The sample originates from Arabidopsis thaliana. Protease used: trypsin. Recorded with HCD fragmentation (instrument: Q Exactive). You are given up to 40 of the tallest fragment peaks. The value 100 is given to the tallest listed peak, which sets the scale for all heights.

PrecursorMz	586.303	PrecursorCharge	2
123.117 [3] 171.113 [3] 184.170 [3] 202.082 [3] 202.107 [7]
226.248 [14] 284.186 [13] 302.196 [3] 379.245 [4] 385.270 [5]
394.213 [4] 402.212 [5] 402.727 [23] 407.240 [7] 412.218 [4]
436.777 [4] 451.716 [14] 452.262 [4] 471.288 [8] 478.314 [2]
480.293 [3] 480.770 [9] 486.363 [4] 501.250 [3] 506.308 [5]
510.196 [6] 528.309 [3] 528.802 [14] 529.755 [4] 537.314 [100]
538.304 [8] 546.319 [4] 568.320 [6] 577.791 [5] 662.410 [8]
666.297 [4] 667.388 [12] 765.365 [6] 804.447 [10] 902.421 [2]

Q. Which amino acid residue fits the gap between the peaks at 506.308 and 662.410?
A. The gap equals 156.102 and corresponds to arginine (R), which has a residue mass of 156.101.

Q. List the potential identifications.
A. IGVHVRPLS(ph)N
Confidence: 0.99

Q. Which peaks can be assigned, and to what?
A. 510.196: y4 | 666.297: y5 +R | 765.365: y6 +V | 902.421: y7 +H | 451.716: y7++ | 501.250: y8++ +V | 529.755: y9++ +G | 171.113: b2 +IG | 407.240: b4 +VH | 506.308: b5 +V | 662.410: b6 +R | 436.777: b8++ +PL | 202.082: y2-H3PO4 | 412.218: y4-H3PO4 | 568.320: y5-H3PO4 | 667.388: y6-H3PO4 | 804.447: y7-H3PO4 | 402.727: y7-H3PO4++ | 452.262: y8-H3PO4++ | 480.770: y9-H3PO4++ | 471.288: b9-H3PO4++ | 379.245: a4 | 478.314: a5 | 537.314: p-H3PO4++ | 577.791: p-NH3++

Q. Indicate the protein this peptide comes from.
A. PYK10-binding protein 1 (PBP1, O04314), residues 289 to 298; number of other genes with the same peptide: 3.

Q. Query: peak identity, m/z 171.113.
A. Assignment for m/z 171.113: b2, i.e. the first 2 residues (IG), charge 1+.